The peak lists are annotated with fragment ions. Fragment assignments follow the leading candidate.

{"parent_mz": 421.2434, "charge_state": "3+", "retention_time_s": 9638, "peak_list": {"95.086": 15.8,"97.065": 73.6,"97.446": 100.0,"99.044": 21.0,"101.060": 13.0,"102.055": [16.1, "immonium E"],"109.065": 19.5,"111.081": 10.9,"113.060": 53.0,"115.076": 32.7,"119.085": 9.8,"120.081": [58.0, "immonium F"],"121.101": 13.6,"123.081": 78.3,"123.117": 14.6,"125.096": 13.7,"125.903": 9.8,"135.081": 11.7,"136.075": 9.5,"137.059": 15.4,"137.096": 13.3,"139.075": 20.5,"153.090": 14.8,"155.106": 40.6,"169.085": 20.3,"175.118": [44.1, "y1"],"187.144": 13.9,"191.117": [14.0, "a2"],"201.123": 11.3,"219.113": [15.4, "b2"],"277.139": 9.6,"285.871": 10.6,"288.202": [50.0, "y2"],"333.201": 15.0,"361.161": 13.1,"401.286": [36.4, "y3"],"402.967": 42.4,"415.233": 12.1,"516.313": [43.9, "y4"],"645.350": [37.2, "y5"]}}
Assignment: AFLTLAEDILR 0.99
Chemical formula: C58H96N14O17
Error: +0.5 ppm
Explained intensity: 29%
Cleavages seen: 6 of 10
Organism: Mus musculus

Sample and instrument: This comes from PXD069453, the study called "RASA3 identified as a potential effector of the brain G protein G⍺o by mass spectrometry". The biological material was derived from Mus musculus. The sample: material: whole brain lysate immunoprecipitate; treatment: anti-Gαo IP, GDP; dose: 100 µM nucleotide; extract: gel plug in-gel tryptic digest. Peptides were generated by digestion with trypsin. Which instrument and fragmentation? Q Exactive Plus and HCD.